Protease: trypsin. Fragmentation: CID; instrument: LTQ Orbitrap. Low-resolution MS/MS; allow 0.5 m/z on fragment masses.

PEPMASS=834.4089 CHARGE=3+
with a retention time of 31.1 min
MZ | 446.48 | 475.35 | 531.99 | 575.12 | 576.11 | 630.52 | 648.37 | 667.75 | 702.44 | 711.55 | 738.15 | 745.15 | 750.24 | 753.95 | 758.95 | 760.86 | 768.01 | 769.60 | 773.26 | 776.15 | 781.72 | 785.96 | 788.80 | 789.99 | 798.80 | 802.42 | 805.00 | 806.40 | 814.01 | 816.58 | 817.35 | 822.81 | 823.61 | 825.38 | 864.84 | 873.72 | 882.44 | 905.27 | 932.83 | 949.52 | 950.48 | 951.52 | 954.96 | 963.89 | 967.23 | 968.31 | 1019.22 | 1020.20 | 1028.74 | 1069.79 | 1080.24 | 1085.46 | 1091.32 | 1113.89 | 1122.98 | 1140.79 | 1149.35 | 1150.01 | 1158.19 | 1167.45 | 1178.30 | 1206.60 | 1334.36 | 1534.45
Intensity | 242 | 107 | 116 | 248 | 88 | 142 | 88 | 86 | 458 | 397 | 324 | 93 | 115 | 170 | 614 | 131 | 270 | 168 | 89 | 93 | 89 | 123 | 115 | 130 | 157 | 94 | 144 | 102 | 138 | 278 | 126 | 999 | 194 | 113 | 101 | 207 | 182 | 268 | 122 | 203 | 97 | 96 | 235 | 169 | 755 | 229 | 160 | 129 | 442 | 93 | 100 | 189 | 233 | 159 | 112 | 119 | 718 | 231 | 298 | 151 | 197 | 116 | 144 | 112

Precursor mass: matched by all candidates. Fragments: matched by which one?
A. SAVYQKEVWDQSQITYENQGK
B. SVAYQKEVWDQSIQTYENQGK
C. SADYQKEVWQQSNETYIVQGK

(B)

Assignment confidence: near certain
Ions assigned:
- 575.12: y5
- 738.15: y6
- 967.23: y8
- 1080.24: y9
- 1167.45: y10
- 648.37: y11^2
- 798.80: y13^2
- 1158.19: y19^2
- 905.27: b8
- 1091.32: b9
- 667.75: b11^2
- 711.55: b12^2
- 768.01: b13^2
- 882.44: b15^2
- 963.89: b16^2
- 1028.74: b17^2
- 1085.46: b18^2
- 1149.35: b19^2
- 702.44: b12-18^2
- 758.95: b13-18^2
- 822.81: b14-18^2
- 954.96: b16-18^2
- 576.11: y5 13C
- 968.31: y8 13C